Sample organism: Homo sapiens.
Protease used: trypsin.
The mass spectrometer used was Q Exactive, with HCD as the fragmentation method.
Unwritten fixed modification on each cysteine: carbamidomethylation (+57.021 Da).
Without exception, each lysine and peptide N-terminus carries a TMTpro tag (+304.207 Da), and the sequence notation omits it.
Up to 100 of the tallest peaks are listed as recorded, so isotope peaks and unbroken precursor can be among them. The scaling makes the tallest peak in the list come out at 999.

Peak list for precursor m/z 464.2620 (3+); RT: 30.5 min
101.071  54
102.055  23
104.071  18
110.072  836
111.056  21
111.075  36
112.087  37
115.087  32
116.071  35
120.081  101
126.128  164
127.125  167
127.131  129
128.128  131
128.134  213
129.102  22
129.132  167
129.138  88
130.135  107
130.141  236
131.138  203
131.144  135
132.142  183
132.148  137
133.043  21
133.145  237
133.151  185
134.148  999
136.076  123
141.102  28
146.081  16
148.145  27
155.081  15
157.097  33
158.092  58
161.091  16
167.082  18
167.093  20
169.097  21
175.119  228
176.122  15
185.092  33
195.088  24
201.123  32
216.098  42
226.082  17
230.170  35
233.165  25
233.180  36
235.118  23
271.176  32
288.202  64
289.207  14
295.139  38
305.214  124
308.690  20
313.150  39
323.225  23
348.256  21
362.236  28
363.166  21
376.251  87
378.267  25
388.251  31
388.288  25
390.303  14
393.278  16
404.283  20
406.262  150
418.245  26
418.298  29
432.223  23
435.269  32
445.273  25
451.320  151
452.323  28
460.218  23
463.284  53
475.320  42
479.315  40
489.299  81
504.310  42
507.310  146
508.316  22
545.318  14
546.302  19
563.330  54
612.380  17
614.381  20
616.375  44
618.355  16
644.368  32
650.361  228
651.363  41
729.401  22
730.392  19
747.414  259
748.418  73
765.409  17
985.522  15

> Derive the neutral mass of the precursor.
Take the m/z, subtract 1.00728, multiply what remains by 3, and you get 1389.764 Da.

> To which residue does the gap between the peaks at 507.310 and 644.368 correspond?
The gap amounts to 137.058; the matching residue is histidine (H) at residue mass 137.059.

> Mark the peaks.
175.119 [y1+], 288.202 [y2+], 435.269 [y3+], 563.330 [y4+], 650.361 [y5+], 747.414 [y6+], 985.522 [y8+], 406.262 [b1+], 507.310 [b2+], 644.368 [b3+], 158.092 [y1-NH3+], 271.176 [y2-NH3+], 418.245 [y3-NH3+], 545.318 [y4-H2O+], 546.302 [y4-NH3+], 729.401 [y6-H2O+], 730.392 [y6-NH3+], 489.299 [b2-H2O+], 378.267 [a1+], 479.315 [a2+], 616.375 [a3+], 157.097 [PS-CO internal], 167.082 [PS-H2O internal], 185.092 [PS internal], 216.098 [SQ internal], 235.118 [HP internal], 295.139 [PSQ-H2O internal], 313.150 [PSQ internal], 363.166 [SQF internal], 460.218 [PSQF internal], 101.071 [Imm-Q], 110.072 [Imm-H], 112.087 [Imm-R-NH3], 120.081 [Imm-F], 305.214 [whole tag], 126.128 [reporter ion], 127.125 [reporter ion], 127.131 [reporter ion], 128.128 [reporter ion], 128.134 [reporter ion], 129.132 [reporter ion], 129.138 [reporter ion], 130.135 [reporter ion], 130.141 [reporter ion], 131.138 [reporter ion], 131.144 [reporter ion], 132.142 [reporter ion], 132.148 [reporter ion], 133.145 [reporter ion], 133.151 [reporter ion], 134.148 [reporter ion], 111.075 [Imm-H isotope], 176.122 [y1+ isotope], 289.207 [y2+ isotope], 508.316 [b2+ isotope], 651.363 [y5+ isotope], 748.418 [y6+ isotope]

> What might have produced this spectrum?
- TTHPSQFLR - high, 99%

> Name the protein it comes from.
Exportin-5 (XPO5, Q9HAV4), residues 360 to 368.

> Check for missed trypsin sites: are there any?
It has none.

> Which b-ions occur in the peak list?
b1, b2 and b3.